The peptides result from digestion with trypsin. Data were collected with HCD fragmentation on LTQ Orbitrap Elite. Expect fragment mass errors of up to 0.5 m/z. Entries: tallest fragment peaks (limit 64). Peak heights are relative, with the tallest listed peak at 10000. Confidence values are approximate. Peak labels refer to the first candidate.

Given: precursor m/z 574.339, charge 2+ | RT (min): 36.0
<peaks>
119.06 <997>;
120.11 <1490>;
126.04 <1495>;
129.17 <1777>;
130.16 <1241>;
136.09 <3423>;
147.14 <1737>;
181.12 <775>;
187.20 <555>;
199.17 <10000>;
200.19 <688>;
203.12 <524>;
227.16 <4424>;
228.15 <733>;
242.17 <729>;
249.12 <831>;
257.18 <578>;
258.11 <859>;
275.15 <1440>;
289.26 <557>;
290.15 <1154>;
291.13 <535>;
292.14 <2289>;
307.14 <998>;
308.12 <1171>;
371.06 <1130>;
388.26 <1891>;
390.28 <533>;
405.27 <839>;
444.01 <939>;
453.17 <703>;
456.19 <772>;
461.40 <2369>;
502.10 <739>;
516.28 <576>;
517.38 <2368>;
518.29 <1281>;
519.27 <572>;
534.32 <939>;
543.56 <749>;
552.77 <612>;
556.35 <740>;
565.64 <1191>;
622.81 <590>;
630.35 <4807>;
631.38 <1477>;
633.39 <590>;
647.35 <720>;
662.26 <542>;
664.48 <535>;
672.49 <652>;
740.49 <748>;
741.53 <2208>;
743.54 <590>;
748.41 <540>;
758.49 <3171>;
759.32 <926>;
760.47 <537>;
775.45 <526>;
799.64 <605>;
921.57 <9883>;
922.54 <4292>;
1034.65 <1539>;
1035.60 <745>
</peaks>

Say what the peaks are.
147.14: y(1)
275.15: y(2)
388.26: y(3)
517.38: y(4)
630.35: y(5)
758.49: y(6)
921.57: y(7)
461.40: y(7) 2+
1034.65: y(8)
227.16: b(2)
390.28: b(3)
760.47: b(6)
129.17: y(1)-H2O
257.18: y(2)-H2O
258.11: y(2)-NH3
740.49: y(6)-H2O
743.54: b(6)-NH3
199.17: a(2)
565.64: precursor-H2O 2+
136.09: imm. Y
759.32: y(6) 13C
922.54: y(7) 13C
1035.60: y(8) 13C

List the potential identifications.
LLYQLEIQK [very high]